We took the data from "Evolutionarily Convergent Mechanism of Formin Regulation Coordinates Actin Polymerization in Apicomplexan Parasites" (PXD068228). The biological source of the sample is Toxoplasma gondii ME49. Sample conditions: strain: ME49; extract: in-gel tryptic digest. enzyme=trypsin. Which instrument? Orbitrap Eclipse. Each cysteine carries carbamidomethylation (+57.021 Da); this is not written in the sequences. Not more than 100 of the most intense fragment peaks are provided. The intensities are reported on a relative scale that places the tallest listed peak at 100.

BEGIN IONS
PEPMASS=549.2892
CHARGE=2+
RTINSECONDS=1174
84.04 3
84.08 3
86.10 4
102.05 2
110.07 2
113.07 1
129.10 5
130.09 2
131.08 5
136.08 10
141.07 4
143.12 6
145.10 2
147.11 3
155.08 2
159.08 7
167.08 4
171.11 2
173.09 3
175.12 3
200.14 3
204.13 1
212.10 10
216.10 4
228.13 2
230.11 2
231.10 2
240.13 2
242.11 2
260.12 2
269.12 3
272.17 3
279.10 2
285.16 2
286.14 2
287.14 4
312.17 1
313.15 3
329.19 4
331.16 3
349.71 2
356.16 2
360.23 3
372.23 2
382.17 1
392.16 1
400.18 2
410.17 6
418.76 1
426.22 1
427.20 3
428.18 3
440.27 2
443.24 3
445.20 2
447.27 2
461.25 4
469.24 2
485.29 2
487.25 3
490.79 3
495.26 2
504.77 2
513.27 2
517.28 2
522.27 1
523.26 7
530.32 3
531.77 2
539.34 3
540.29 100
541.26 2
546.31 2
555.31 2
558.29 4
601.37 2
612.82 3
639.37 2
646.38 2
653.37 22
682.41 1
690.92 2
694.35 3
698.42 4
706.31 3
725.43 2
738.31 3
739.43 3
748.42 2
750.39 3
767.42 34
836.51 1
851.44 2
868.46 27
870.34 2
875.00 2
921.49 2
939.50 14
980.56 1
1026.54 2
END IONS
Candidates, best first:
1) ASATNLPNGPR, 99%
Mass error: +1.2 ppm
Intensity explained: 68%
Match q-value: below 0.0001
Protein: mRNA export protein (TGME49_272350, A0A125YTD6)
Position in protein: 27-37
Organism: Toxoplasma gondii
Precursor neutral mass: 1096.564 Da
Residues the ladder does not order: none
Fragment ions: L/I immonium at 86.10, a2 at 131.08, b2-18 at 141.07, int(AT-28) at 145.10, int(GP) at 155.08, b2 at 159.08, int(AT) at 173.09, y1 at 175.12, int(NL-28) at 200.14, b3-18 at 212.10, int(TN) at 216.10, int(NL) at 228.13, b3 at 230.11, int(SAT-18) at 242.11, int(SAT) at 260.12, int(PNG) at 269.12, y2 at 272.17, int(ATN) at 287.14, y3-17 at 312.17, b4-18 at 313.15, y3 at 329.19, b4 at 331.16, y8-17^2 at 426.22, b5-18 at 427.20, b5-17 at 428.18, y4 at 443.24, b5 at 445.20, y9-18^2 at 461.25, y10-18^2 at 504.77, y5-17 at 523.26, y5 at 540.29, b6-17 at 541.26, b6 at 558.29, y6 at 653.37, y7-17 at 750.39, y7 at 767.42, y8-17 at 851.44, y8 at 868.46, y9-18 at 921.49, y9 at 939.50, y10 at 1026.54